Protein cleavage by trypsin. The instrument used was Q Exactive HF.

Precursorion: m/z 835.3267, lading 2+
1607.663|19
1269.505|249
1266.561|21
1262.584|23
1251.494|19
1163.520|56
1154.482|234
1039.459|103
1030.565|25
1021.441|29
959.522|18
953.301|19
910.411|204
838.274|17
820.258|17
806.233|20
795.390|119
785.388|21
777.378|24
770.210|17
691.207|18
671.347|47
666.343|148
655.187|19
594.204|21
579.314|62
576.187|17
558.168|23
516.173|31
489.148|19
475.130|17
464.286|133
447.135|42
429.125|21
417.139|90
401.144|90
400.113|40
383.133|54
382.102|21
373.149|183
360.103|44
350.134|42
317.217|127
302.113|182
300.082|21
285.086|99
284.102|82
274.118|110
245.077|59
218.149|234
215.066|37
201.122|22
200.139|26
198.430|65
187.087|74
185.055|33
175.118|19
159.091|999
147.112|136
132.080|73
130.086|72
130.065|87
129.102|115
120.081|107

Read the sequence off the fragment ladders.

For precursor m/z 835.3267 and charge 2+: neutral mass 1668.639 Da.

We read the y series from the C-terminus, starting from water plus a proton (19.018):
y1 147.112: +128.094 = K
y2 218.149: +71.037 = A
y3 317.217: +99.068 = V
y4 464.286: +147.069 = F
y5 579.314: +115.028 = D
y6 666.343: +87.029 = S
y7 795.390: +129.047 = E
y8 910.411: +115.021 = D
y9 1039.459: +129.048 = E
y10 1154.482: +115.023 = D
y11 1269.505: +115.023 = D
Subtracting the last y ion from MH+: 400.14 = a stretch of undetermined residues

From a start of one proton (1.007), the b ions read from the N-terminal end:
b? 215.066: +214.059 = a stretch of undetermined residues
b? 401.144: +186.078 = W
b? 516.173: +115.029 = D

These steps get as far as {214.059}WDDEDESDFVAK, leaving the gaps open.

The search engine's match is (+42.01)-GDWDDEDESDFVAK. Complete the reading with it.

(+42.01)-GD weighs 214.059, for the gap of 214.059.
Total: 1668.643 Da calculated, 1668.639 Da from the precursor.

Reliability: 99%
Annotation: imm(F) at 120.08, y1-H2O at 129.10, y1-NH3 at 130.09, y1 at 147.11, imm(W) at 159.09, y2-H2O at 200.14, y2-NH3 at 201.12, b2 at 215.07, y2 at 218.15, internal DE at 245.08, internal DW-CO at 274.12, internal DW at 302.11, y3 at 317.22, internal SDF at 350.13, internal DDE at 360.10, a3 at 373.15, b3-H2O at 383.13, b3 at 401.14, internal DWD at 417.14, internal DESD at 447.14, y4 at 464.29, internal DDED at 475.13, internal DEDE at 489.15, b4 at 516.17, y5 at 579.31, y6 at 666.34, y7-H2O at 777.38, y7 at 795.39, y8 at 910.41, y9-H2O at 1021.44, y9 at 1039.46, y10 at 1154.48, y11-H2O at 1251.49, y11 at 1269.51
Likely interfering peptide: GFGFVC(+57.02)FANPEQAAR, 2+, precursor 835.89. Ions: y1 at 175.12, y6 at 671.35, y7 at 785.39, y10 at 1163.52, y11 at 1262.58